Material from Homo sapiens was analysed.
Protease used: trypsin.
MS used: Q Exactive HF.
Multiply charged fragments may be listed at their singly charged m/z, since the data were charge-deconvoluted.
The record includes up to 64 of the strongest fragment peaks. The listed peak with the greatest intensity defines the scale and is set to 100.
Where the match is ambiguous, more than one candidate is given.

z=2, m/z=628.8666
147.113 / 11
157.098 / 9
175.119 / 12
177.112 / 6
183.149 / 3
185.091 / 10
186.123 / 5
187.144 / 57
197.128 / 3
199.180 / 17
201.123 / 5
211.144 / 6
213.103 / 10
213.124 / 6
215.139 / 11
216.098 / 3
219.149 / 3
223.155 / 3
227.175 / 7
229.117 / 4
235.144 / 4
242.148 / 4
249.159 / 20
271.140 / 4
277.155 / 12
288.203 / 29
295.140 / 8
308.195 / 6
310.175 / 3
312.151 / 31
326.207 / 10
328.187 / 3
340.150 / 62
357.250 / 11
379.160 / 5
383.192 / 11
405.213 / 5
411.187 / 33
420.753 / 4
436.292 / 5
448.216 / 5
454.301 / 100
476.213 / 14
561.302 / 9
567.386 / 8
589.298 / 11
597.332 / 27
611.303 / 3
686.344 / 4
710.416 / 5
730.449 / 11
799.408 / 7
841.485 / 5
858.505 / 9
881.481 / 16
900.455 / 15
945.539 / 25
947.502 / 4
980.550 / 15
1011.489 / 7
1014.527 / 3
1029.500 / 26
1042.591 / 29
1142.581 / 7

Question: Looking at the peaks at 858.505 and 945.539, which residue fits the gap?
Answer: The difference is 87.034, which corresponds to serine (S), residue mass 87.032.

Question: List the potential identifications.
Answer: TLPSQYLPPIK
Match confidence: 0.99
Close rivals: none in contention

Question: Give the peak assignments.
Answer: 147.113 [y(1)], 187.144 [a(2)], 197.128 [b(2)-H2O], 215.139 [b(2)], 308.195 [int LPP], 357.250 [y(3)], 379.160 [int SQY], 405.213 [int QYL], 436.292 [y(4)-H2O], 454.301 [y(4)], 476.213 [int PSQY], 567.386 [y(5)], 589.298 [int PSQYL], 730.449 [y(6)], 841.485 [y(7)-NH3], 858.505 [y(7)], 945.539 [y(8)], 1042.591 [y(9)]

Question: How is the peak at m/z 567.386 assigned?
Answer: The ion at m/z 567.386 is y(5), corresponding to the last 5 residues (LPPIK), charge 1+.

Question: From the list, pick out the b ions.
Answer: b2.

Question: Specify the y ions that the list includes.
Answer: y1, y3, y4, y5, y6, y7, y8 and y9.